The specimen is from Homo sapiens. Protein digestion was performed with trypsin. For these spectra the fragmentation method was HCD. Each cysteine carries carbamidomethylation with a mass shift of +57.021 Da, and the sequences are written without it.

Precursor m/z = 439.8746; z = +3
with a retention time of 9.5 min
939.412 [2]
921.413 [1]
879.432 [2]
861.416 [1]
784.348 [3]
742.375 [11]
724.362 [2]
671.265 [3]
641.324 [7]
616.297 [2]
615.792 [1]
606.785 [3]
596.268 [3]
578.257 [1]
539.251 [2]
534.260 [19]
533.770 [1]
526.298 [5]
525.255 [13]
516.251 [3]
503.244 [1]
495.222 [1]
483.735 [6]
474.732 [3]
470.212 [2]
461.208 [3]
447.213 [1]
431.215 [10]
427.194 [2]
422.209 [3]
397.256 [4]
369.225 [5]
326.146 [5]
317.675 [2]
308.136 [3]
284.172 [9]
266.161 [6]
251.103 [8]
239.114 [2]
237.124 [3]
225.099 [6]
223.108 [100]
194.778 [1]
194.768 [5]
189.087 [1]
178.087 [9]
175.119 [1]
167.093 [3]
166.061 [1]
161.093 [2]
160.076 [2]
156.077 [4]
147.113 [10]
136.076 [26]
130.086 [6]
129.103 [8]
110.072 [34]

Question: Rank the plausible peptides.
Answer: SYTSHTN[Deamidated]EIHK, probability 99%

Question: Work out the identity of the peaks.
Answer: 110.07 is imm(H); 129.10 is y1-H2O; 130.09 is y1-NH3; 136.08 is imm(Y); 147.11 is y1; 161.09 is TS-CO internal; 189.09 is TS internal; 223.11 is a2; 225.10 is SH internal; 239.11 is HT internal; 251.10 is b2; 266.16 is y2-H2O; 284.17 is y2; 308.14 is TSH-H2O internal; 326.15 is TSH internal; 397.26 is y3; 427.19 is TSHT internal; 431.22 is y7-H2O(2+); 474.73 is y8-H2O(2+); 483.74 is y8(2+); 495.22 is N[Deamidated]EIH internal; 525.26 is y9-H2O(2+); 526.30 is y4; 534.26 is y9(2+); 606.79 is y10-H2O(2+); 615.79 is y10(2+); 641.32 is y5; 724.36 is y6-H2O; 742.38 is y6; 861.42 is y7-H2O; 879.43 is y7

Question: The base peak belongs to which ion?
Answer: m/z 223.108 is due to a2, that is, the first 2 residues (SY), charge 1+, minus CO.

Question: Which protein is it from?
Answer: Complement component C7 (C7, P10643), residues 234 to 244.

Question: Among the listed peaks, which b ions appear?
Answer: b2.

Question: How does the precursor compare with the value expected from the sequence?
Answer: Theory gives m/z 439.8738; the error is then +1.7 ppm.